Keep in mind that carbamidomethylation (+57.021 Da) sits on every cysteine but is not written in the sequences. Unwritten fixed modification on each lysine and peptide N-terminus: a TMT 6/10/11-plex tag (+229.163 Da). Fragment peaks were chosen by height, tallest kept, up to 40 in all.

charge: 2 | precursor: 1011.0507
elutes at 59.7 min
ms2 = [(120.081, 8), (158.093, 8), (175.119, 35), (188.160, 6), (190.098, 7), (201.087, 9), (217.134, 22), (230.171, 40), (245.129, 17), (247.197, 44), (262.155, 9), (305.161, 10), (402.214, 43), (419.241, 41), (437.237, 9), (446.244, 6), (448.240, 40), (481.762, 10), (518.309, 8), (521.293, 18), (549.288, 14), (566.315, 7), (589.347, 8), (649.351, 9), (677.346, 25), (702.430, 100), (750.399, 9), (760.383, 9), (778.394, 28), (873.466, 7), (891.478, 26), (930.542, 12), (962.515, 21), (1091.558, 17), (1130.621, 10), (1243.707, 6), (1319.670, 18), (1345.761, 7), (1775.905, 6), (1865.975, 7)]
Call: W[Dioxidation]TQTLAELDLAVPFR - 90%
Modifications: dioxidation on W1 | Formula: C90[13C]4H146N21[15N]O27 | Intensity explained: 84% | Backbone bonds with an ion: 12 of 14 | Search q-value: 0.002 | Protein match: Nuclear migration protein nudC (Nudc, O35685) | Protein's organism: Mus musculus
Peak assignments:
mz,ion
120.081,imm(F)
158.093,y1-17
175.119,y1
201.087,internal AE
217.134,internal PF-28
230.171,whole tag
245.129,internal PF
305.161,y2-17
402.214,y3-17
419.241,y3
448.240,b1
518.309,y4
521.293,a2
549.288,b2
589.347,y5
649.351,a3
677.346,b3
702.430,y6
750.399,a4
760.383,b4-18
778.394,b4
873.466,b5-18
891.478,b5
930.542,y8
962.515,b6
1091.558,b7
1130.621,y10
1243.707,y11
1319.670,b9

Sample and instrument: This one is from Mus musculus. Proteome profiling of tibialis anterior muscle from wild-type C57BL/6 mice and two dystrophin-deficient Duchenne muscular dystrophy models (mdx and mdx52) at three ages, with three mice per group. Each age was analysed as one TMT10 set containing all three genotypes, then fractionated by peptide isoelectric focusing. Conditions of this sample: strain: C57BL/6 background; material: tibialis anterior muscle; health: mixed: healthy and Duchenne muscular dystrophy models; time: 16 weeks of age; multiplexed genotypes: wild type, mdx, mdx52 (3 mice each); fraction: IEF fraction 44. Proteins were proteolysed with trypsin. For these measurements the instrument was Q Exactive and fragmentation was done by HCD.